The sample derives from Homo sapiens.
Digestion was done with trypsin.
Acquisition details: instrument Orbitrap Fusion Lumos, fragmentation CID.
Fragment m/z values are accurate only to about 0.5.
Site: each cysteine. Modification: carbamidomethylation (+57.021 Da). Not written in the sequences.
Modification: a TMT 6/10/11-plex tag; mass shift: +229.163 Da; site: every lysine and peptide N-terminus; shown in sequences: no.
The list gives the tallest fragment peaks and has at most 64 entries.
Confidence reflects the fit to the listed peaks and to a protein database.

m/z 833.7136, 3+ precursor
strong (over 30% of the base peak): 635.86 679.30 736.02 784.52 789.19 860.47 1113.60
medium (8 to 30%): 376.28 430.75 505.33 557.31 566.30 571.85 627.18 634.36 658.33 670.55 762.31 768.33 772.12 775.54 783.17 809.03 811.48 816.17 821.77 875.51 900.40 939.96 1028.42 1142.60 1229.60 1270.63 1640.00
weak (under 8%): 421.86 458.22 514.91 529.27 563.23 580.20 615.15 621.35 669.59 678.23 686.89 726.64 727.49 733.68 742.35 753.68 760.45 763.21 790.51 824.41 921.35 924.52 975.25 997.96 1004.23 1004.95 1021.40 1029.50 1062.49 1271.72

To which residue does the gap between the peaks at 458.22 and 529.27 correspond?
Observed difference: 71.05. Matching residue: alanine (A). Residue mass: 71.04.

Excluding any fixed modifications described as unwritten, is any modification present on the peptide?
Yes, the peptide bears phosphorylation on S10.

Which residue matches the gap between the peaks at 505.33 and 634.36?
The observed gap, 129.03, agrees with the residue mass of glutamate (E), 129.04.

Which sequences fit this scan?
1. EVAENQQNQS[Phospho]SDPEEEK, good, 90%
2. EVAENQQNQSS[Phospho]DPEEEK, speculative, 10%
Too few site-determining ions to place the modification firmly.

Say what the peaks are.
376.28: y1 +K
505.33: y2 +E
634.36: y3 +E
860.47: y5 +PE
430.75: y5++
1229.60: y8 +S[Phospho]SD
615.15: y8++
679.30: y9++ +Q
736.02: y10++ +N
921.35: y13++ +NQQ
1021.40: y15++ +AE
458.22: b2 +EV
529.27: b3 +A
658.33: b4 +E
900.40: b6 +NQ
1028.42: b7 +Q
1142.60: b8 +N
571.85: b8++
1270.63: b9 +Q
635.86: b9++
997.96: b15++
566.30: y8-H3PO4++
727.49: y10-H2O++
811.48: b12-H2O++
924.52: b14-H2O++
670.55: b10-H3PO4++ or y9-H2O++
1029.50: b7 isotope
1271.72: b9 isotope